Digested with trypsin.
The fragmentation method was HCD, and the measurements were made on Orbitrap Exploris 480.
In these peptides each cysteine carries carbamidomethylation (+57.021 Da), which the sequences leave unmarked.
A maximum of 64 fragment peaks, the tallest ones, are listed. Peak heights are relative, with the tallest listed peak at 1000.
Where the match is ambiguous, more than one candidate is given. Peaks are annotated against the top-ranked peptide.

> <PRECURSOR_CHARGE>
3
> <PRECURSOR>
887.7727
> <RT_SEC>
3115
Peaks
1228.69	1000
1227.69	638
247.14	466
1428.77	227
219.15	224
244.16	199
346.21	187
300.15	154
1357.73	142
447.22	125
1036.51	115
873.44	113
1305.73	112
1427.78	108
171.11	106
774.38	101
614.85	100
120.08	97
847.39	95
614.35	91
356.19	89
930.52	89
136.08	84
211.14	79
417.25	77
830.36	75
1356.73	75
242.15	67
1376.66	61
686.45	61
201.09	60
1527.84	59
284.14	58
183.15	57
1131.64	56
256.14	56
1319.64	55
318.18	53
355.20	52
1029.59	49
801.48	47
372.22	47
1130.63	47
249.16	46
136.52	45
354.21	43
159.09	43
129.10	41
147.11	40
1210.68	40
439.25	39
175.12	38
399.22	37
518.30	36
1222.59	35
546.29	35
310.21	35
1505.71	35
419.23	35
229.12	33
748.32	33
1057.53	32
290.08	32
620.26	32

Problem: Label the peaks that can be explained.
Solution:
y1: 147.11
y2: 244.16
y3: 372.22
y5: 614.35
y6: 774.38
y7: 873.44
y8: 1036.51
y9: 1222.59
y10: 1319.64
y11: 1376.66
y12: 1505.71
b5: 620.26
b6: 748.32
b7: 847.39
b9: 1057.53
y1-18: 129.10
y3-18: 354.21
y3-17: 355.20
b7-17: 830.36
a2: 249.16
internal VPL: 310.21
internal LVEG: 399.22
internal PLVE: 439.25
imm. Y: 136.08
imm. W: 159.09

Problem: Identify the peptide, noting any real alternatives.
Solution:
#1 YINNDQVPLVEGPWYVCELQPK 0.99
Looks chimeric with: VFVAEPTVEDTIAILR (2+, m/z 887.00): y1 175.12, b2 247.14, b3 346.21, b4 417.25, y6 686.45, y7 801.48, y8 930.52, y9 1029.59, y10 1130.63, y11 1227.69, y12 1356.73, y13 1427.78